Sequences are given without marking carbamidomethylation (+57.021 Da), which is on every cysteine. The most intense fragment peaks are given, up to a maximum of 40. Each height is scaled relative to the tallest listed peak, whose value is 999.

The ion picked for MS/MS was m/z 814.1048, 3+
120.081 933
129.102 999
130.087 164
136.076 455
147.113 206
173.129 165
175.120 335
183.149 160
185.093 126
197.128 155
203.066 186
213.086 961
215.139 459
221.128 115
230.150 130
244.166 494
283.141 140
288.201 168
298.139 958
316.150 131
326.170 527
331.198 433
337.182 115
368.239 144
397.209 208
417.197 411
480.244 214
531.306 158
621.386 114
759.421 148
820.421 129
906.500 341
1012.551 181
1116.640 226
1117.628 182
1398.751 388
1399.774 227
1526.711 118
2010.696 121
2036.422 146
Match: DSITPDIATKPGQPLFLDSISPK
P(correct): 0.99
Close rivals: none in contention
Mods: none
Molecular formula: C110H178N26O36
Theoretical neutral mass: 2439.2897 Da
Backbone bonds with an ion: 11 of 22
Protein: Zinc finger protein 800 (ZNF800, Q2TB10)
Organism: Homo sapiens
Precursor neutral mass: 2439.293 Da
Order not fixed by the main ion series: D1-S2, P5-K10, P11-Q13, P14-L15, L17-D18, S19-I20
Peaks accounted for: y1 147.113, y2 244.166, y3 331.198, y5 531.306, y7 759.421, y8 906.500, y10 1116.640, y13 1398.751, y19(2+) 1012.551, b2 203.066, b3 316.150, b4 417.197, y1-18 129.102, y1-17 130.087, b3-18 298.139, internal-SP 185.093, internal-IT-18 197.128, internal-PD 213.086, internal-IT 215.139, internal-TK 230.150, internal-PGQ 283.141, internal-PDI 326.170, internal-PDIA 397.209, imm F 120.081

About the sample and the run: Species: Homo sapiens. Sample details: strain: primary human umbilical vein endothelial cells (HUVEC); material: cells; extract: nuclear protein fraction; treatment: untreated control; method: Q Exactive, data-dependent label-free. Protein digestion was performed with trypsin. Fragmentation by HCD.